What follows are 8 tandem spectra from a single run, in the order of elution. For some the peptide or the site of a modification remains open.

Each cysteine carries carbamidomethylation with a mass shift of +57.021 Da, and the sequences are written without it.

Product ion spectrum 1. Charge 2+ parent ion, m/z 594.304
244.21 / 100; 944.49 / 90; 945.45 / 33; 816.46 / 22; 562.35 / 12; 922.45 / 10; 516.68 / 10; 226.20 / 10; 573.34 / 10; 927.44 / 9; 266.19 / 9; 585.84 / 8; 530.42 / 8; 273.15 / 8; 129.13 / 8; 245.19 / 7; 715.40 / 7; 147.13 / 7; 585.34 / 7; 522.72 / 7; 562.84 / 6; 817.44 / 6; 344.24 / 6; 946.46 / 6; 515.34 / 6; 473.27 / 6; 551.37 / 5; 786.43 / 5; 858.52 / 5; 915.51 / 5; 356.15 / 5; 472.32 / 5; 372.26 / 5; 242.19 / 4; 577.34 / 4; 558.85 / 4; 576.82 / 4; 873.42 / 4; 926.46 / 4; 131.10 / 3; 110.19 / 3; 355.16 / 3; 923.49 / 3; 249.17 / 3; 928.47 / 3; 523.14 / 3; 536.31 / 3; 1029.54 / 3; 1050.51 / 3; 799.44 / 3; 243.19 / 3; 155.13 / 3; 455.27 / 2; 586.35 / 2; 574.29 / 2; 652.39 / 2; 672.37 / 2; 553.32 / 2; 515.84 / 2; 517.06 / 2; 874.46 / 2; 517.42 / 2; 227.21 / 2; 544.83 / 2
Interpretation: ASNVTNKNDPK, 99%
Assignments:
- 244.21: y2
- 944.49: b9
- 945.45: b9 isotope
- 816.46: y7
- 226.20: y2-H2O
- 927.44: b9-NH3
- 273.15: b3
- 129.13: y1-H2O
- 147.13: y1
- 585.34: p-H2O++
- 817.44: y7 isotope
- 344.24: a4
- 515.34: y9++
- 915.51: y8
- 372.26: b4
- 558.85: y10++
- 926.46: b9-H2O
- 131.10: a2
- 355.16: b4-NH3
- 928.47: b9-NH3 isotope
- 1029.54: y9
- 799.44: y7-NH3

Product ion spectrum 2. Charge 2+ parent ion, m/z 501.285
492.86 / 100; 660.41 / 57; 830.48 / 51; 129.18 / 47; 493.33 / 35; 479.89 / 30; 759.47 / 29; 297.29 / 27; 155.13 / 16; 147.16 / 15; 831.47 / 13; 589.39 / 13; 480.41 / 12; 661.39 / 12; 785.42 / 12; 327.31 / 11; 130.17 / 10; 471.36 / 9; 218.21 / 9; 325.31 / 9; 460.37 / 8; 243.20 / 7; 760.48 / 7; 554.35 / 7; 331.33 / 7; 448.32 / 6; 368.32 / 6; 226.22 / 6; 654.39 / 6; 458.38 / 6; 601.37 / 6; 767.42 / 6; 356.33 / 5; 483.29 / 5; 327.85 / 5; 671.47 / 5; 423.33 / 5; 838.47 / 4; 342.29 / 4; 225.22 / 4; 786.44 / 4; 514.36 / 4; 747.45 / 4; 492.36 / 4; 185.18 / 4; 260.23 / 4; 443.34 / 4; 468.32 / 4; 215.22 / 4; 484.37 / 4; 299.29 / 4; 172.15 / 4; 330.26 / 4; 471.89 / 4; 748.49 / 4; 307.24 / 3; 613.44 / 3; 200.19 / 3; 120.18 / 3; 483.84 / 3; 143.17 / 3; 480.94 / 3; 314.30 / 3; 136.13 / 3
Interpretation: [+43.0058]-KAVAEELAK, 85%
Assignments:
- 660.41: y6
- 830.48: y8
- 129.18: y1-H2O
- 759.47: y7
- 147.16: y1
- 831.47: y8 isotope
- 589.39: y5
- 661.39: y6 isotope
- 218.21: y2
- 325.31: b3-NH3
- 460.37: y4
- 243.20: b2
- 760.48: y7 isotope
- 331.33: y3
- 226.22: b2-NH3
- 654.39: b6-NH3
- 767.42: b7-NH3
- 671.47: b6
- 838.47: b8-NH3
- 342.29: b3
- 225.22: b2-H2O
- 514.36: a5
- 443.34: y4-NH3
- 215.22: a2
- 172.15: b1
- 200.19: y2-H2O

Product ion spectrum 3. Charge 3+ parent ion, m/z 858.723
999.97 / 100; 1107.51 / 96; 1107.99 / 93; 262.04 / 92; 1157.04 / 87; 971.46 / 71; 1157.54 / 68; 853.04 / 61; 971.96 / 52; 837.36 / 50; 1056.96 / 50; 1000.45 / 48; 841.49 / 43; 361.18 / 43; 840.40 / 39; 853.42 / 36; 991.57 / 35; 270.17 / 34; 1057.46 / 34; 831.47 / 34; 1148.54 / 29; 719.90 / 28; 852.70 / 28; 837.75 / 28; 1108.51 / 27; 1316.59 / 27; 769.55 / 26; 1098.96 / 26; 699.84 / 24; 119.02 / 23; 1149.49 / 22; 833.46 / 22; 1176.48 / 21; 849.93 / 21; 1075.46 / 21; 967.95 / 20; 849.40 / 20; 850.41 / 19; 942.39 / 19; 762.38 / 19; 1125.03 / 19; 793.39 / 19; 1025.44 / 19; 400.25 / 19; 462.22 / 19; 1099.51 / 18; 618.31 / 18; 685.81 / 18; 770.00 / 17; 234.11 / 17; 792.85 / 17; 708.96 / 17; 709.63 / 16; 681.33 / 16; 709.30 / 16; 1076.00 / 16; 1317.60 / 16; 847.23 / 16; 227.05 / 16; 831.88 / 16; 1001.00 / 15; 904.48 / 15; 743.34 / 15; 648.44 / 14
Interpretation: TCVTNGPFIM[+15.9949]SSNSASAANGNDSKK, 99%
Assignments:
- 999.97: y20++
- 1107.99: y22++
- 262.04: b2
- 1157.04: y23++
- 971.46: y19++
- 853.04: p-H2O+++
- 1056.96: y21++
- 361.18: b3
- 991.57: y10
- 833.46: y8
- 849.40: y17++ or a8
- 762.38: y7
- 462.22: b4
- 234.11: a2
- 904.48: y9
- 648.44: y6

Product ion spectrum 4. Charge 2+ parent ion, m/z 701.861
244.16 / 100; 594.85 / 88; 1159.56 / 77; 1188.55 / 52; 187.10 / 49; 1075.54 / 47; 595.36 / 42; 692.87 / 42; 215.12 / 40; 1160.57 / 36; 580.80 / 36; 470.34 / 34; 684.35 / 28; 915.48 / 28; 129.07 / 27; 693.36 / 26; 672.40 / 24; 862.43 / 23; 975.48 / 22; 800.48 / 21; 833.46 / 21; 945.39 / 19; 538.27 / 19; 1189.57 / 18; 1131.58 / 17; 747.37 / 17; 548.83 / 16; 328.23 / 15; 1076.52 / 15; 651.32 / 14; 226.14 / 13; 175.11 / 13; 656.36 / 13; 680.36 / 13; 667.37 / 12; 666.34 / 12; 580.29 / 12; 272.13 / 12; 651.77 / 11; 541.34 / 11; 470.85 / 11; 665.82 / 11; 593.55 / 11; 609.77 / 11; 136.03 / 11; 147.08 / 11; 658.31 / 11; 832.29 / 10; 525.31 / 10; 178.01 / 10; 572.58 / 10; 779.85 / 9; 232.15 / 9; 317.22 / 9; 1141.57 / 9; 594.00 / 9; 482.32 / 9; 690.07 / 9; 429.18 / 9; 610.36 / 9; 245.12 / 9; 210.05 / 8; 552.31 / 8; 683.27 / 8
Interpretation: TILCDKFSGHPK, 99%
Assignments:
- 244.16: y2
- 594.85: y10++
- 1159.56: b10
- 1188.55: y10
- 187.10: a2
- 1075.54: y9
- 692.87: p-H2O++
- 215.12: b2
- 1160.57: b10 isotope
- 470.34: b4-H2O
- 915.48: y8
- 129.07: y1-H2O
- 672.40: y6
- 800.48: y7
- 538.27: y9++
- 1189.57: y10 isotope
- 1131.58: a10
- 328.23: b3
- 1076.52: y9 isotope
- 651.32: y11++
- 226.14: y2-H2O
- 147.08: y1
- 525.31: y5
- 1141.57: b10-H2O

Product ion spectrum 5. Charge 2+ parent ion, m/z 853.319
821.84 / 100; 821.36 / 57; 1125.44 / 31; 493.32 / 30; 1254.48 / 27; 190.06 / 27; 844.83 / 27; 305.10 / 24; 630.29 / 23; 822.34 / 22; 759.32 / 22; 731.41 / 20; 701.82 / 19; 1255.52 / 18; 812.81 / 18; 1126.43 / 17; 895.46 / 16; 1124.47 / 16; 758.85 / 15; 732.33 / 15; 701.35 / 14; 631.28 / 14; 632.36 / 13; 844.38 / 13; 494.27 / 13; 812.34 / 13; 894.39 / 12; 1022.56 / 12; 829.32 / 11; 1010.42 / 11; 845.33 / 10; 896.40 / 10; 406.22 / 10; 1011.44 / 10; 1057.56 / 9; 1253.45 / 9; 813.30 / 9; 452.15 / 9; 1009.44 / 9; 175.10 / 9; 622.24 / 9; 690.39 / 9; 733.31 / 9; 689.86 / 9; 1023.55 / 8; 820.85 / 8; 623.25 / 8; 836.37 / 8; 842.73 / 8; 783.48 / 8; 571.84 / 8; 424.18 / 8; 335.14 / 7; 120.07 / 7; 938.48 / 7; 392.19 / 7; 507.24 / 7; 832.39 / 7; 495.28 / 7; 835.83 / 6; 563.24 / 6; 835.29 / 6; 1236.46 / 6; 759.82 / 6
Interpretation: [+43.0058]-M[+15.9949]DFEDDYTHSACR, 85%
Assignments:
- 493.32: y4
- 630.29: y5
- 731.41: y6
- 1124.47: y9
- 844.38: p-H2O++
- 494.27: y4 isotope
- 812.34: b6
- 894.39: y7
- 406.22: y3
- 1253.45: y10
- 1009.44: y8
- 175.10: y1
- 335.14: y2
- 120.07: imm F
- 1236.46: y10-NH3

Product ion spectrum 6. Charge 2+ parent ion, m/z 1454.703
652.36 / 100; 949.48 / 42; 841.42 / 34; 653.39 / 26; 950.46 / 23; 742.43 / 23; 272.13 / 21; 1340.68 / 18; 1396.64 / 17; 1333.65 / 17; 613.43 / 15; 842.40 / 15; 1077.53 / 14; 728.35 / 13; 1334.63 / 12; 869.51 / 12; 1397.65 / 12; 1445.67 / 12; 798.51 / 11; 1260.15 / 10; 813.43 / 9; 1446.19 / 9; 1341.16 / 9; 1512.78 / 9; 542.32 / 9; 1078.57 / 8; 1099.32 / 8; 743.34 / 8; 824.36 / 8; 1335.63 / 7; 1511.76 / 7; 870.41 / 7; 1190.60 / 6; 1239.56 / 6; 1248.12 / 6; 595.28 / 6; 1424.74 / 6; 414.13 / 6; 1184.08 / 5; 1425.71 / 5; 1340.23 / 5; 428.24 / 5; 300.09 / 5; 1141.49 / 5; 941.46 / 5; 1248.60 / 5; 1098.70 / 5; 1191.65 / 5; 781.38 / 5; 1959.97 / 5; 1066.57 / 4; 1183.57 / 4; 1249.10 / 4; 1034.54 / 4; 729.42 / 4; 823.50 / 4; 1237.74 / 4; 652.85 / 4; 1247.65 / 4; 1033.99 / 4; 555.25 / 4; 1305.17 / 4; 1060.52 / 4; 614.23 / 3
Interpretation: [+43.0058]-ADANKAEVPGATGGDSPHLQPAEPPGEPR, 60%
Assignments:
- 652.36: y6
- 949.48: y9
- 950.46: y9 isotope
- 272.13: y2
- 842.40: b8
- 1077.53: y10
- 1445.67: p-H2O++
- 1078.57: y10 isotope
- 743.34: b7
- 824.36: b8-H2O
- 1511.76: y14
- 1190.60: y11
- 1424.74: y13
- 1425.71: y13 isotope
- 1340.23: y27++
- 1191.65: y11 isotope
- 781.38: y7
- 1959.97: b20
- 1183.57: y24++
- 1247.65: y25++
- 1033.99: y21++
- 555.25: y5
- 1060.52: y10-NH3

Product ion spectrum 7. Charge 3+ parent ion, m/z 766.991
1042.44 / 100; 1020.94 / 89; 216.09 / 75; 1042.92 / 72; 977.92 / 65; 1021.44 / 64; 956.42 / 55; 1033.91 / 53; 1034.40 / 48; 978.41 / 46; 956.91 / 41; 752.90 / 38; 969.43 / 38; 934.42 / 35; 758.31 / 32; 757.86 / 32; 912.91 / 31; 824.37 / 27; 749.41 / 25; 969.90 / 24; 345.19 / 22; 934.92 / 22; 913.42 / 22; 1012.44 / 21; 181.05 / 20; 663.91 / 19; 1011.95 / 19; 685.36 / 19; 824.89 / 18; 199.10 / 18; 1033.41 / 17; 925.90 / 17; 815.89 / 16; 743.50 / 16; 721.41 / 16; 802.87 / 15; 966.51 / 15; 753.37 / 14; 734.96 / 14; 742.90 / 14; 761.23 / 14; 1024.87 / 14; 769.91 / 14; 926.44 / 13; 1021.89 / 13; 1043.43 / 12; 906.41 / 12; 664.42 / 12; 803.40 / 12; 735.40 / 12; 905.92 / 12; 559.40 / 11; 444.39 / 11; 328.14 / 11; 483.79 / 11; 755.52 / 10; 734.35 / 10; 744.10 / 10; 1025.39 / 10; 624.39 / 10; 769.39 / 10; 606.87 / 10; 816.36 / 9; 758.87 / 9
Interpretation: SQESGYYDR[+0.9840]MDYEDDRLR, 90%
Assignments:
- 1042.44: y16++
- 216.09: b2
- 977.92: y15++
- 934.42: y14++
- 824.37: y12++
- 345.19: b3
- 685.36: y10++
- 199.10: b2-NH3
- 966.51: y7
- 742.90: y11++
- 761.23: p-H2O+++
- 803.40: y6
- 905.92: y13++
- 559.40: y4
- 444.39: y3
- 328.14: b3-NH3
- 483.79: y7++
- 606.87: y9++

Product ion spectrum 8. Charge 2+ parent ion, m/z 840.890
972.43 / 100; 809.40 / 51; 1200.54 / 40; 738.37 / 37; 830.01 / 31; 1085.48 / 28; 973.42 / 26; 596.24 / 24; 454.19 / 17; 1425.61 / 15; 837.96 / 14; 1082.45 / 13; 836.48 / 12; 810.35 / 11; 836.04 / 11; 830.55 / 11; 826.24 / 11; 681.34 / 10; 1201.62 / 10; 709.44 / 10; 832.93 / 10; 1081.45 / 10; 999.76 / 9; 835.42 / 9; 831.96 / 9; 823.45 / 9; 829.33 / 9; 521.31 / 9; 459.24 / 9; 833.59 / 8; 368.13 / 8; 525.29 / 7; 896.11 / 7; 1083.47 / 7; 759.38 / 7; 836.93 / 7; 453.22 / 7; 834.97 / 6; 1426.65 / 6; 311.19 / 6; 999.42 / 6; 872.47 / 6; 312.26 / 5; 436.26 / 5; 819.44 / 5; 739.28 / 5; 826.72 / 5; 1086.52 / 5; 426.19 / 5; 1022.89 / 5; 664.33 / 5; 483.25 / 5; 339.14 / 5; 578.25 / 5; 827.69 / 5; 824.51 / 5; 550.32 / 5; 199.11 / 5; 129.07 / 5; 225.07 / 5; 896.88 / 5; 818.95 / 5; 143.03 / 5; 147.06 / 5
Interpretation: AALN[-17.0265]GADIYAGCCTLK, 65%
Assignments:
- 972.43: y8
- 809.40: y7
- 1200.54: y10
- 738.37: y6
- 1085.48: y9
- 973.42: y8 isotope
- 596.24: b7
- 1425.61: y13
- 810.35: y7 isotope
- 681.34: y5
- 1201.62: y10 isotope
- 709.44: b8
- 831.96: p-H2O++
- 521.31: y4
- 453.22: a6
- 1426.65: y13 isotope
- 872.47: b9
- 739.28: y6 isotope
- 1086.52: y9 isotope
- 664.33: y5-NH3
- 578.25: b7-H2O
- 129.07: y1-H2O
- 143.03: b2
- 147.06: y1

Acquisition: The sample originates from Homo sapiens. Protease for the digest: trypsin. Spectra were recorded on Orbitrap Fusion Lumos using HCD fragmentation. Fragments were measured at unit resolution, so match them within 0.5 m/z.